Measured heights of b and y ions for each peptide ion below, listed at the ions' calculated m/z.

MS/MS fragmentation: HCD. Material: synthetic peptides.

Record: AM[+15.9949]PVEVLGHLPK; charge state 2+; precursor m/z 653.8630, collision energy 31
#1 [147.1128,5] y(1)
#2 [219.0798,37] b(2)
#3 [244.1656,26] y(2)
#4 [357.2496,5] y(3)
#5 [415.2010,5] b(4)
#6 [494.3085,3] y(4)
#7 [496.3004,2] y(9)²⁺
#8 [544.8268,100] y(10)²⁺
#9 [551.3300,16] y(5)
#10 [618.3445,4] y(11)²⁺
#11 [664.4141,16] y(6)
#12 [763.4825,16] y(7)
#13 [892.5251,39] y(8)
#14 [950.4764,2] b(9)
#15 [991.5935,10] y(9)
#16 [1063.5604,1] b(10)
#17 [1088.6462,89] y(10)

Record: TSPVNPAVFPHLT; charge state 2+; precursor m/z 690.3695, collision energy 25
#1 [189.0870,5] b(2)
#2 [286.1397,2] b(3)
#3 [370.2085,4] y(3)
#4 [385.2082,7] b(4)
#5 [441.2476,2] y(8)²⁺
#6 [467.2613,13] y(4)
#7 [498.2691,5] y(9)²⁺
#8 [499.2511,11] b(5)
#9 [596.3297,100] y(11)²⁺
#10 [614.3297,20] y(5)
#11 [630.8404,2] b(12)²⁺
#12 [639.8457,4] y(12)²⁺
#13 [713.3981,3] y(6)
#14 [766.4094,6] b(8)
#15 [784.4352,2] y(7)
#16 [881.4880,34] y(8)
#17 [913.4778,1] b(9)
#18 [995.5309,13] y(9)
#19 [1094.5994,2] y(10)
#20 [1191.6521,4] y(11)

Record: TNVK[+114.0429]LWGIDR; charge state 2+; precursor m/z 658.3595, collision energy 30
#1 [175.1190,14] y(1)
#2 [216.0979,68] b(2)
#3 [290.1459,14] y(2)
#4 [315.1663,15] b(3)
#5 [403.2299,5] y(3)
#6 [460.2514,59] y(4)
#7 [501.2800,11] y(7)²⁺
#8 [550.8142,35] y(8)²⁺
#9 [557.3042,14] b(4)
#10 [607.8356,5] y(9)²⁺
#11 [646.3307,93] y(5)
#12 [670.3882,12] b(5)
#13 [759.4148,100] y(6)
#14 [856.4676,7] b(6)
#15 [913.4890,1] b(7)
#16 [1001.5527,68] y(7)
#17 [1026.5731,2] b(8)
#18 [1100.6211,27] y(8)
#19 [1141.6000,1] b(9)

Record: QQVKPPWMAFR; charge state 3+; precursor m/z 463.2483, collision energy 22
#1 [257.1244,7] b(2)
#2 [262.6361,7] y(4)²⁺
#3 [322.1874,13] y(2)
#4 [393.2245,60] y(3)
#5 [452.7285,100] y(7)²⁺
#6 [516.7760,80] y(8)²⁺
#7 [524.2650,80] y(4)
#8 [566.3102,33] y(9)²⁺
#9 [710.3443,13] y(5)
#10 [904.4498,13] y(7)

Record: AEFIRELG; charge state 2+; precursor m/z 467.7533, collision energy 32
#1 [189.1234,2] y(2)
#2 [201.0870,30] b(2)
#3 [348.1554,2] b(3)
#4 [367.7134,1] y(6)²⁺
#5 [474.2671,22] y(4)
#6 [587.3511,31] y(5)
#7 [617.3406,3] b(5)
#8 [734.4196,100] y(6)
#9 [746.3832,9] b(6)
#10 [863.4622,8] y(7)